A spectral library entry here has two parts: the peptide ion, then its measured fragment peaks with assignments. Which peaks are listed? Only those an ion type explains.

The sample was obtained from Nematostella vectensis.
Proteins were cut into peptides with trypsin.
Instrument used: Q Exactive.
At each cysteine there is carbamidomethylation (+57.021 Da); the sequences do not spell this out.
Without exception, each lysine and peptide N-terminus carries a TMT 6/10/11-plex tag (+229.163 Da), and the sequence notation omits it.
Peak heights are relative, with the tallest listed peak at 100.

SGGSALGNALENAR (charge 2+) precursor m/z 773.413
112.09 11 immonium R-NH3
158.09 21 y1-NH3
175.12 69 y1
230.17 100 cleaved tag
246.16 11 y2
289.21 14 a1
317.20 29 b1
343.17 16 y3-NH3
360.20 40 y3
431.24 12 b3
518.28 20 b4
589.31 46 b5
702.40 28 b6
759.42 22 b7
844.42 26 y8
873.46 31 b8
944.50 37 b9
957.51 15 y9
1028.54 12 y10
1057.58 18 b10
1186.62 21 b11
1229.62 34 y13
1300.67 11 b12
Conf.: 0.99

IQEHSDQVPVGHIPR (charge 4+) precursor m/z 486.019
101.07 11 immonium Q
110.07 81 immonium H
167.09 6 int. GH-CO
169.13 16 int. VP-CO
175.12 18 y1
195.09 16 int. GH
197.13 5 int. VP
203.07 4 int. SD
230.17 5 cleaved tag
244.09 6 int. DQ
254.15 5 int. PVG
308.17 9 int. GHI
331.12 6 int. SDQ
343.25 6 b1
385.25 19 y3
471.31 10 b2
504.29 5 int. PVGHI
522.31 25 y4
572.36 6 a3
579.34 60 y5
600.35 21 b3
678.40 16 y6
709.42 15 a4
737.41 23 b4
775.46 40 y7
824.45 15 b5
921.46 12 b6-H2O
939.47 52 b6
1039.54 24 a7
1049.52 17 b7-H2O
1067.53 100 b7
1138.60 16 a8
1148.59 5 b8-H2O
1166.60 28 b8
Conf.: 0.99

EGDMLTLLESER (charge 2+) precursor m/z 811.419
102.05 14 immonium E
112.09 14 immonium R-NH3
158.09 17 y1-NH3
175.12 95 y1
217.08 16 int. ES
230.17 64 cleaved tag
331.22 18 a1
359.21 31 b1
374.17 14 y3-NH3
391.19 45 y3
416.23 8 b2
520.24 8 y4
531.26 100 b3
662.30 27 b4
775.38 34 b5
802.41 27 parent-H2O²⁺
847.45 14 y7
858.42 27 b6-H2O
876.43 46 b6
960.53 11 y8
971.50 11 b7-H2O
989.51 43 b7
1091.57 70 y9
1102.60 17 b8
1206.59 8 y10
1231.64 23 b9
1263.62 34 y11
Conf.: 0.99

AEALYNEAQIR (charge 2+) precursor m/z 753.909
101.07 19 immonium Q
102.06 16 immonium E
112.09 32 immonium R-NH3
136.08 21 immonium Y
158.09 30 y1-NH3
175.12 89 y1
230.17 100 cleaved tag
273.21 21 a1
301.21 30 b1
430.25 42 b2
487.30 43 y4
501.29 37 b3
614.37 55 b4
777.43 32 b5
891.48 25 b6
893.45 25 y7
1006.53 16 y8
1020.52 27 b7
1077.57 33 y9
1091.56 21 b8
1206.61 24 y10
Conf.: 0.99

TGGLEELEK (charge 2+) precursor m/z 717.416
230.17 100 cleaved tag
303.22 8 a1
331.22 18 b1
376.27 41 y1
388.24 6 b2
445.26 12 b3
505.32 17 y2
530.35 9 a4
558.34 13 b4
618.40 19 y3
687.38 20 b5
708.41 23 parent-H2O²⁺
747.44 14 y4
788.43 7 a6
816.43 32 b6
876.48 12 y5
929.51 14 b7
989.57 6 y6
1046.59 6 y7
1058.55 22 b8
1103.61 21 y8
Conf.: 0.99